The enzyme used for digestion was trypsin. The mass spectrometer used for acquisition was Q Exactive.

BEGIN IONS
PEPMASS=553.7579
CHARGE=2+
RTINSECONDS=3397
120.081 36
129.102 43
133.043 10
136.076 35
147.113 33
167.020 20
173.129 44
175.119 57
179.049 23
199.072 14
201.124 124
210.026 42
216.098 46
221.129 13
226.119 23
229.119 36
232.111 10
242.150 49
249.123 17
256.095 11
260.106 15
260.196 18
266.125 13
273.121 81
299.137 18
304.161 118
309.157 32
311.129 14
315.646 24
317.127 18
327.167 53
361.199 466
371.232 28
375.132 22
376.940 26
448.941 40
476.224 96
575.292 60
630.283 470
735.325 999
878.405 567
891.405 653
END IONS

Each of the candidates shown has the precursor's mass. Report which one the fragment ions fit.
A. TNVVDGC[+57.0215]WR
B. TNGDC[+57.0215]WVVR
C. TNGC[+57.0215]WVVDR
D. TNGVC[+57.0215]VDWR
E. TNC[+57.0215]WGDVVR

It's D: TNGVC[+57.0215]VDWR. How many b and y ions match? 4 for A, 4 for B, 4 for C, 8 for D and 3 for E.

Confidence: almost certain
Labelled peaks: 133.043 is C(cam) immonium, 175.119 is y_1+, 199.072 is b_2-NH3+, 216.098 is b_2+, 232.111 is int VC[+57.0215]-CO, 256.095 is b_3-NH3+, 260.106 is int VC[+57.0215], 273.121 is b_3+, 317.127 is int GVC[+57.0215], 361.199 is y_2+, 375.132 is int C[+57.0215]VD, 476.224 is y_3+, 575.292 is y_4+, 735.325 is y_5+, 891.405 is y_7+